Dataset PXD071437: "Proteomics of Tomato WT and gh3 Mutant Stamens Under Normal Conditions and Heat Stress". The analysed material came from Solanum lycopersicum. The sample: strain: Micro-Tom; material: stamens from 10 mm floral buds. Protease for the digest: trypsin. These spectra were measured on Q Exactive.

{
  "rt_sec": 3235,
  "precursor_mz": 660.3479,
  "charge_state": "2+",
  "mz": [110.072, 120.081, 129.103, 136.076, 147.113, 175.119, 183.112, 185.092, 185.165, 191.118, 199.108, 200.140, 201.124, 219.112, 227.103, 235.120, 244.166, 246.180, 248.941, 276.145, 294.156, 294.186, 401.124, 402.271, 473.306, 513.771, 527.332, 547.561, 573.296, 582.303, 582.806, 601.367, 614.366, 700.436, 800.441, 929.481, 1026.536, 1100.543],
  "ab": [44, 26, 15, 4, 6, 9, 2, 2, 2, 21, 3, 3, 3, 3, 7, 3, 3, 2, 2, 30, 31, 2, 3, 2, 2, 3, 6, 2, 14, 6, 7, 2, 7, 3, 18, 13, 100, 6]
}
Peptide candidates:
  GVHPEWSPAAIR (firm)
Monoisotopic mass: 1318.6782 Da
Matched intensity: 77%
Bond coverage: 7 of 11
Protein match: Subtilisin-like protease SBT1.7 (A0A3Q7FB69)
Observed mass: 1318.681 Da
Residues the ladder does not order: G1-V2, P8-I11
Peak identities:
imm H 110.072
a2 129.103
y1 175.119
SP internal 185.092
PE-CO internal 199.108
PE internal 227.103
HP internal 235.120
b3-H2O 276.145
b3 294.156
y9²⁺ 513.771
y5 527.332
b11²⁺ 573.296
y10²⁺ 582.303
y10²⁺+i 582.806
y6 614.366
y7 800.441
y8 929.481
y9 1026.536